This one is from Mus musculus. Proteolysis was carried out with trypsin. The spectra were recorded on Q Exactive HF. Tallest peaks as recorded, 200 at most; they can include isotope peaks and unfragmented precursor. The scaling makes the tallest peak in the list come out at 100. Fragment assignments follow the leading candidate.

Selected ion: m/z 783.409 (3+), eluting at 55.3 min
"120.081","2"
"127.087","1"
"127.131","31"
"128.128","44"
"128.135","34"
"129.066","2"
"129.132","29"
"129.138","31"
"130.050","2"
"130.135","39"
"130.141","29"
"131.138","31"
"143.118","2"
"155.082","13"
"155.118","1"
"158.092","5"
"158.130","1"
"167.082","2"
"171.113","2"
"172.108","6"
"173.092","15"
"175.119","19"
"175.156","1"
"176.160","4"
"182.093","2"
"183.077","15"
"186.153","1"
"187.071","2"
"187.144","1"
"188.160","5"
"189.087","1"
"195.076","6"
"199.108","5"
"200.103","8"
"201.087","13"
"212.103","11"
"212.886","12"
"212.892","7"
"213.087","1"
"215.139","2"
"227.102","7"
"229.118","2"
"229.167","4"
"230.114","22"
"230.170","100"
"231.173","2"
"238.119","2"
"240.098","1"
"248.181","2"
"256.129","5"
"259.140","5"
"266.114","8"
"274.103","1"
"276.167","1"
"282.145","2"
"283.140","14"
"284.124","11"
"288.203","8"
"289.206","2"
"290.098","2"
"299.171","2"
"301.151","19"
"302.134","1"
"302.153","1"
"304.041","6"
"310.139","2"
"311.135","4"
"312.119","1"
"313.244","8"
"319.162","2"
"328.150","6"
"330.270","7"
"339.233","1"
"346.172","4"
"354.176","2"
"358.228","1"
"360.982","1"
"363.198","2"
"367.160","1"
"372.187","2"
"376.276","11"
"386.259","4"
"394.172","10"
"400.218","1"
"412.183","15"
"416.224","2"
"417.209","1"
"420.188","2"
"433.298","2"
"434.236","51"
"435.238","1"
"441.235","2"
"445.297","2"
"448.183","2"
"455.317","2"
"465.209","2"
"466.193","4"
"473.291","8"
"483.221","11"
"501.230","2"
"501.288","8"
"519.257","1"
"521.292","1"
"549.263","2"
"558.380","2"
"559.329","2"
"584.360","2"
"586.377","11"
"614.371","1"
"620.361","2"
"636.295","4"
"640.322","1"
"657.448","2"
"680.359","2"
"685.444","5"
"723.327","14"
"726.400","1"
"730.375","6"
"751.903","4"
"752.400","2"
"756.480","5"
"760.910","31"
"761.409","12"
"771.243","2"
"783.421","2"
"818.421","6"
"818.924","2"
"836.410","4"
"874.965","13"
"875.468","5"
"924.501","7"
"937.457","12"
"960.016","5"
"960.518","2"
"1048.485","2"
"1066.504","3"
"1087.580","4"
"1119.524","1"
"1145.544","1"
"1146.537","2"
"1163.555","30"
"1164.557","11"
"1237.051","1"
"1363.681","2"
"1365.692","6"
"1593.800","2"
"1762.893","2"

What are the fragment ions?
175.119 y1, 276.167 y2, 363.198 y3, 434.236 y4, 549.263 y5, 636.295 y6, 723.327 y7, 836.410 y8, 937.457 y9, 1066.504 y10, 1163.555 y11, 760.910 y12^2+, 818.421 y13^2+, 874.965 y14^2+, 924.501 y15^2+, 960.016 y16^2+, 201.087 b2, 302.134 b3, 501.230 b5, 158.092 y1-17, 259.140 y2-17, 346.172 y3-17, 416.224 y4-18, 417.209 y4-17, 310.139 y6-17^2+, 1048.485 y10-18, 1145.544 y11-18, 1146.537 y11-17, 751.903 y12-18^2+, 183.077 b2-18, 284.124 b3-18, 412.183 b4-18, 483.221 b5-18, 173.092 a2, 143.118 internal-AV-28, 171.113 internal-AV, 172.108 internal-QA-28, 187.071 internal-DA, 187.144 internal-TL-28, 189.087 internal-ST, 199.108 internal-PE-28, 200.103 internal-QA, 212.103 internal-TQ-18, 215.139 internal-TL, 227.102 internal-PE, 229.118 internal-LD, 230.114 internal-TQ, 274.103 internal-SDA, 283.140 internal-ATQ-18, 290.098 internal-SSD, 299.171 internal-QAV, 301.151 internal-ATQ, 328.150 internal-PET, 372.187 internal-ATQA, 400.218 internal-TQAV, 441.235 internal-PETL, 445.297 internal-DK(tmt)-28, 455.317 internal-K(tmt)P, 473.291 internal-DK(tmt), 584.360 internal-K(tmt)PE, 586.377 internal-LDK(tmt), 685.444 internal-VLDK(tmt), 230.170 intact tag, 127.131 reporter ion, 128.128 reporter ion, 128.135 reporter ion, 129.132 reporter ion, 129.138 reporter ion, 130.135 reporter ion, 130.141 reporter ion, 131.138 reporter ion, 231.173 intact tag iso1, 302.153 internal-ATQ iso1, 435.238 y4 iso1, 752.400 y12-18^2+ iso1, 761.409 y12^2+ iso1, 818.924 y13^2+ iso1, 875.468 y14^2+ iso1, 960.518 y16^2+ iso1, 1164.557 y11 iso1

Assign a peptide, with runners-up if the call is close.
EATQAVLDK(tmt)PETLSSDASTR, very high, 99%

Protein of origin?
Very long-chain specific acyl-CoA dehydrogenase, mitochondrial (Acadvl, P50544), residues 44 to 63.